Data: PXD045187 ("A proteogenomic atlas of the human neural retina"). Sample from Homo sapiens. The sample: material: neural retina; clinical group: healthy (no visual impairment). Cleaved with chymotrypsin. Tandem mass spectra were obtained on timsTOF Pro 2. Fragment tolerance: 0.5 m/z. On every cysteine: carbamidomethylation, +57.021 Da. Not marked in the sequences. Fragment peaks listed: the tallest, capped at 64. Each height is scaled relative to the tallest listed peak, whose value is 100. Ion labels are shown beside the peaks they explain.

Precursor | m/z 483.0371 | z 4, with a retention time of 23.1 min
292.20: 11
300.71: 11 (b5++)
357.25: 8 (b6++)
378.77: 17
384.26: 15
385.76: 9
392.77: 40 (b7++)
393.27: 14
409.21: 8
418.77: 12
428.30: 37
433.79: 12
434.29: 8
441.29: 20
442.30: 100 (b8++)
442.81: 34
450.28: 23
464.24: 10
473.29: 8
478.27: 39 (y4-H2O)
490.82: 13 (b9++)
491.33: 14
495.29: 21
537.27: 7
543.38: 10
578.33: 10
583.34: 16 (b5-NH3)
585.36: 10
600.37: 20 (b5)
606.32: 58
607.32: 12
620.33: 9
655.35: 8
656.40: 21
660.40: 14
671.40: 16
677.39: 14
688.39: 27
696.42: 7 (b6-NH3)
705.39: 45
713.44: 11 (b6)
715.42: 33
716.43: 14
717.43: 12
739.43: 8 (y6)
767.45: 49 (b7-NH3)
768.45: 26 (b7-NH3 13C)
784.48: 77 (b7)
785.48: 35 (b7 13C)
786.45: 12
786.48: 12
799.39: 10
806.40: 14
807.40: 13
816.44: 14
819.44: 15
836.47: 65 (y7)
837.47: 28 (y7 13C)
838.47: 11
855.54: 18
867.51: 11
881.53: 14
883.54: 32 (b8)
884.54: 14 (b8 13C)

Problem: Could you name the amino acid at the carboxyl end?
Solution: Leucine or isoleucine, written L/I.

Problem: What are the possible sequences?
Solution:
* KLRSDIAVPIPKDHQVL, probability 99%